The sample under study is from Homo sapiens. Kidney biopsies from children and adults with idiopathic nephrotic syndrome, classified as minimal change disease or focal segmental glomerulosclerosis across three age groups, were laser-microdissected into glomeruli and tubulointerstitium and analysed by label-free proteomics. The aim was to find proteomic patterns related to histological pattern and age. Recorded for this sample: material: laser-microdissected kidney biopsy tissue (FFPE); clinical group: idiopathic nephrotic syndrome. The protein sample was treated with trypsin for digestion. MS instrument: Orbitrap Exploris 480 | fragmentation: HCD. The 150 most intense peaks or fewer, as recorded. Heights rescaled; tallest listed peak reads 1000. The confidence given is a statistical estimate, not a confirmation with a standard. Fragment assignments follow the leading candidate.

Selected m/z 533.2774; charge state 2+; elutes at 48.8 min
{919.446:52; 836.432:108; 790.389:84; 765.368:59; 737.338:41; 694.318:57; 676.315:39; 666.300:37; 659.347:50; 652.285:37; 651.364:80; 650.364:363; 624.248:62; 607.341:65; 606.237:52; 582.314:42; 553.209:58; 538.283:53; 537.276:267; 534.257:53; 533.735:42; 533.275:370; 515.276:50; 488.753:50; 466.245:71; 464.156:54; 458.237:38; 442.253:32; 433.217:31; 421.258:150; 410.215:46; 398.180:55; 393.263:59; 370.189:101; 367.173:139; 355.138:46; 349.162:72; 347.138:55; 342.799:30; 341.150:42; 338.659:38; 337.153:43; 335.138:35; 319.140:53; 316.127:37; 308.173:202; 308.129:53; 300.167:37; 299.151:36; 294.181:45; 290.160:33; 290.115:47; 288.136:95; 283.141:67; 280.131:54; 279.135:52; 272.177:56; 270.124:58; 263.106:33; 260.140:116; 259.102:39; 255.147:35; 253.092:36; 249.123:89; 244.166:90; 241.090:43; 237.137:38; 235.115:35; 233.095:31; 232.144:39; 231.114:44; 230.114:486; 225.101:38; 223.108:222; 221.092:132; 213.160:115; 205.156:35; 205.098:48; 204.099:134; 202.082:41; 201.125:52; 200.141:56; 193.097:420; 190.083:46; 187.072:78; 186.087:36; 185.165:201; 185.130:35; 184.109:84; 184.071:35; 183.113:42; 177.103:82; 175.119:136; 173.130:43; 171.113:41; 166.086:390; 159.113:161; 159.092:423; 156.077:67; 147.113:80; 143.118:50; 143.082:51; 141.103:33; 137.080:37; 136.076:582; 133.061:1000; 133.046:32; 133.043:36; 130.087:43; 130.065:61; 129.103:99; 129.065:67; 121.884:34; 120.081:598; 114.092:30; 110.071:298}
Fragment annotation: y1 133.061 | y3 367.173 | y4 466.245 | y5 537.276 | y6 650.364 | b2 129.065 | b3 230.114 | b8 836.432 | y3-H2O 349.162 | y7-NH3++ 410.215 | y9-H2O++ 488.753 | b4-H2O 398.180 | b6-H2O 582.314 | b9-H2O++ 458.237 | prec++ 533.275 | AVH internal 308.173 | LAVH internal 421.258 | immonium H 110.071 | immonium W 159.092 | y5 13C 538.283 | y6 13C 651.364
Ranked matches:
  AGTWLAVHPN (confidence 0.99)
Mods: none | Chemical formula: C49H72N14O13 | Error: -0.1 ppm | Bonds covered: 8 of 9 | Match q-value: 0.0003 | Protein match: Sushi domain-containing protein 2 (SUSD2, Q9UGT4) | Protein's organism: Homo sapiens | Measured neutral mass: 1064.540 Da | Termini: one end was not made by the enzyme